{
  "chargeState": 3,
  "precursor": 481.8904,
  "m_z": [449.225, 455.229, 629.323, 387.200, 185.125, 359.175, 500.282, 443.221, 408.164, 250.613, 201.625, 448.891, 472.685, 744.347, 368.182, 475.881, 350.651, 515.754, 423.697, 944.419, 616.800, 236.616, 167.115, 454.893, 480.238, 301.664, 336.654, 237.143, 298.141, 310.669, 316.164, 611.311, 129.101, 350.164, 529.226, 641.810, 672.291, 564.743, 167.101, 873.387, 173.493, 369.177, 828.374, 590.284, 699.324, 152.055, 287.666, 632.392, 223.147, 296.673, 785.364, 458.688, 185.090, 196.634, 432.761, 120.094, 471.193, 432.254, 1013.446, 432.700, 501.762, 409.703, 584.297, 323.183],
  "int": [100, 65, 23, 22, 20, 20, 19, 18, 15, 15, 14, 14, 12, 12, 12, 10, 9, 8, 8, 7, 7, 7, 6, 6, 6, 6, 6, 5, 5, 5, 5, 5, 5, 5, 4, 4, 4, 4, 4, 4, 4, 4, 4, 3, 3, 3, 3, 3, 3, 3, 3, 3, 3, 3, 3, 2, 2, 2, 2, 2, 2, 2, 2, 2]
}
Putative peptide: R(+10)R(+10)S(ph)AEDELAMR(+10)
ID confidence: firm, 99%
Lower-ranked matches: none close
Modified residues: a heavy SILAC label on R1, a heavy SILAC label on R2, phosphorylation on S3 and a heavy SILAC label on R11
Calculated mass: 1442.6480 Da
Cleavages seen: 9 of 10
Source protein: Exosome complex component RRP4 (EXOSC2, Q13868)
Protein positions: 122-132
Taxon: Homo sapiens
Observed mass: 1442.649 Da
Order taken from the database: none
Ion assignments: {"185.125": "y1", "316.164": "y2", "387.200": "y3", "500.282": "y4", "629.323": "y5", "744.347": "y6", "873.387": "y7", "944.419": "y8", "167.115": "b2^2", "250.613": "b3^2", "350.651": "b5^2", "408.164": "b6^2", "472.685": "b7^2", "529.226": "b8^2", "564.743": "b9^2", "611.311": "y5-18", "1013.446": "y9-98", "590.284": "y10-98^2", "201.625": "b3-98^2", "237.143": "b4-98^2", "301.664": "b5-98^2", "359.175": "b6-98^2", "423.697": "b7-98^2", "480.238": "b8-98^2", "515.754": "b9-98^2", "449.225": "precursor-98^3", "475.881": "precursor-18^3"}

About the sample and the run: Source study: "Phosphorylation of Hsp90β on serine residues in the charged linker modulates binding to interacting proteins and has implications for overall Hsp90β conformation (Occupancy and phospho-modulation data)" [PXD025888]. Taxonomy: Homo sapiens. These spectra were measured on Orbitrap Fusion.